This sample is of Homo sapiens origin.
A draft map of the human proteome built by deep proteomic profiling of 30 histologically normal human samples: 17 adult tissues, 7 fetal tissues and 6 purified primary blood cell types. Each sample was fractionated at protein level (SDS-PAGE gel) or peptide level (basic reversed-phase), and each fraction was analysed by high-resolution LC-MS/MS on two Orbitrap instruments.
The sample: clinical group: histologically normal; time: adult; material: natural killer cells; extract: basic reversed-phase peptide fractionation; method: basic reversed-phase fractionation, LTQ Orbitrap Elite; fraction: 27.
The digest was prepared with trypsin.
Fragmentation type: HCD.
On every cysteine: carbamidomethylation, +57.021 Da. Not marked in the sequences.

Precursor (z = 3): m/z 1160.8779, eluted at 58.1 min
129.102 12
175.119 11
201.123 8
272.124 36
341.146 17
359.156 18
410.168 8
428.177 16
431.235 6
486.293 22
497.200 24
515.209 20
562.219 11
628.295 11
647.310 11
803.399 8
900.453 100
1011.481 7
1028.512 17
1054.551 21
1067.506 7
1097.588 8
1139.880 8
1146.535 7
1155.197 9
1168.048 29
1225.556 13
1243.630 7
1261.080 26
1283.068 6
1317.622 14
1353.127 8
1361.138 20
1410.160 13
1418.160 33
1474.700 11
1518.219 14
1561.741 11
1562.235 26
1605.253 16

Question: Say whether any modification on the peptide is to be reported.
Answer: Yes - carbamylation on the N-terminus.

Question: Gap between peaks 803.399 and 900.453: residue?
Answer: A residue mass of 97.053, that of proline (P), matches the observed gap of 97.054.

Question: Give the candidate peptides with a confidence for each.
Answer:
* (+43.01)-DISSSLNSLADSNAREFEEESKQPGVSEQQR [0.99]

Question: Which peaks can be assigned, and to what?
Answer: 900.453: y_8 | 272.124: b_2 | 1418.160: y_25(2+) | 1168.048: y_20(2+) | 1562.235: y_28(2+) 13C | 1261.080: y_22(2+) | 515.209: b_5-H2O | 1361.138: y_24(2+) | 359.156: b_3 | 1028.512: y_9 | 341.146: b_3-H2O | 1605.253: y_29(2+) | 428.177: b_4-H2O | 1518.219: y_27(2+) | 1317.622: y_23(2+) | 1225.556: y_21(2+) | 647.310: y_5 | 1561.741: y_28(2+) | 628.295: b_6-H2O | 175.119: y_1 | 1474.700: y_26(2+) | 1155.197: precursor-NH3(3+) | 201.123: int(IS) | 803.399: y_7 | 1067.506: y_18(2+) | 1243.630: y_11 | 1011.481: y_9-NH3 | 1146.535: b_11 | 431.235: y_3

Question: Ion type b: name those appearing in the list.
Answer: b2, b3 and b11.

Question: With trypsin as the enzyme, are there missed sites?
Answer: 2: after R15 and K22.